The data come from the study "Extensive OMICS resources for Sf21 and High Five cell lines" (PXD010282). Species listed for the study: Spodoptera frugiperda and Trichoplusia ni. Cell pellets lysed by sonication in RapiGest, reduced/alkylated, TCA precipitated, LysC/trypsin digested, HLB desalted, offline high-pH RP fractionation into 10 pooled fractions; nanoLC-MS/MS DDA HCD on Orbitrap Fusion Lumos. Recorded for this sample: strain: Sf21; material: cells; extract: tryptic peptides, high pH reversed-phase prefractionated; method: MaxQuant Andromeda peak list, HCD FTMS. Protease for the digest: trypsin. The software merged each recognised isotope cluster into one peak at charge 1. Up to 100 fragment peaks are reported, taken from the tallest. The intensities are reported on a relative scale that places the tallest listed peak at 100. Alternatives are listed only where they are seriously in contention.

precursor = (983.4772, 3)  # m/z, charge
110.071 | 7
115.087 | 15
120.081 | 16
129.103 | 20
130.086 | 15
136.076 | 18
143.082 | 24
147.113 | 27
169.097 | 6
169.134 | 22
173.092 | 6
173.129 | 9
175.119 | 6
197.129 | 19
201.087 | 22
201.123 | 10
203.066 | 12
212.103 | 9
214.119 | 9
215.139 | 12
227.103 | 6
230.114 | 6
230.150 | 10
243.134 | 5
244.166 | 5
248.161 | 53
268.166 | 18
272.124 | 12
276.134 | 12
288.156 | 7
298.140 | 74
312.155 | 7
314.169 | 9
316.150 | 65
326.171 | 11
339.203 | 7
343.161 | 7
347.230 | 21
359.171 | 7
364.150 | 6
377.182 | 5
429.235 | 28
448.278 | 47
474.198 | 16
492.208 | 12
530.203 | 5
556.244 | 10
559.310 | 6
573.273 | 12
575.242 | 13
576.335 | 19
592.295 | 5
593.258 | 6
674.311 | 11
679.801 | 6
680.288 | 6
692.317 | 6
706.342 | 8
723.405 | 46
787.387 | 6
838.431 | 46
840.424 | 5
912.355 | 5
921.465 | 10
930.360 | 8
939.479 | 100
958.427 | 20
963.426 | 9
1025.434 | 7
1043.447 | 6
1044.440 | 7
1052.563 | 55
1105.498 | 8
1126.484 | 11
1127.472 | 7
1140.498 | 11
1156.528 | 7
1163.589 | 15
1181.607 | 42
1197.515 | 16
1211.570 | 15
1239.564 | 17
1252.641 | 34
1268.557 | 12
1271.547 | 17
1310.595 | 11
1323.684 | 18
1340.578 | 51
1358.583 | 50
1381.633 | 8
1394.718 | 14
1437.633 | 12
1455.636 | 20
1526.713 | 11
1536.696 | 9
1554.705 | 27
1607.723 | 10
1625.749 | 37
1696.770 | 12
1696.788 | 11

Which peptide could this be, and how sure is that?
DSILYNDHPTDSPVAAAELTDFQTVTK (high)

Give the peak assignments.
110.07 (Imm-H); 115.09 (internal AA-CO); 120.08 (Imm-F); 129.10 (y1-H2O+); 130.09 (y1-NH3+); 136.08 (Imm-Y); 143.08 (internal AA); 147.11 (y1+); 169.13 (internal PV-CO); 173.09 (internal AE-CO); 173.13 (internal SI-CO); 197.13 (internal PV); 201.09 (internal AE); 201.12 (internal SI); 203.07 (b2+); 212.10 (internal QT-H2O); 214.12 (internal AAA); 215.14 (internal LT); 230.11 (internal QT); 230.15 (y2-H2O+); 243.13 (internal EL); 248.16 (y2+); 268.17 (internal PVA); 272.12 (internal AAE); 276.13 (internal FQ); 288.16 (a3+); 298.14 (b3-H2O+); 314.17 (internal AEL); 316.15 (b3+); 339.20 (internal PVAA); 343.16 (internal AAAE); 347.23 (y3+); 359.17 (internal FQT-H2O); 364.15 (internal TDF); 377.18 (internal FQT); 429.24 (b4+); 448.28 (y4+); 492.21 (internal TDFQ); 530.20 (internal YNDH); 559.31 (y5-NH3+); 576.34 (y5+); 592.30 (b5+); 679.80 (b12++); 706.34 (b6+); 723.41 (y6+); 838.43 (y7+); 921.47 (y8-H2O+); 939.48 (y8+); 958.43 (b8+); 1052.56 (y9+); 1156.53 (b10+); 1163.59 (y10-H2O+); 1181.61 (y10+); 1252.64 (y11+); 1271.55 (b11+); 1323.68 (y12+); 1340.58 (b12-H2O+); 1358.58 (b12+); 1394.72 (y13+); 1437.63 (b13-H2O+); 1455.64 (b13+); 1526.71 (a14+); 1536.70 (b14-H2O+); 1554.71 (b14+); 1607.72 (b15-H2O+); 1625.75 (b15+); 1696.79 (b16+)

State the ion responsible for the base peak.
The ion y8+ accounts for m/z 939.479: the last 8 residues (TDFQTVTK), charge 1+.

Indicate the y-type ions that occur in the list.
y1, y2, y3, y4, y5, y6, y7, y8, y9, y10, y11, y12 and y13.

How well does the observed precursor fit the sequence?
Error in ppm: +0.4 (calculated m/z 983.4768).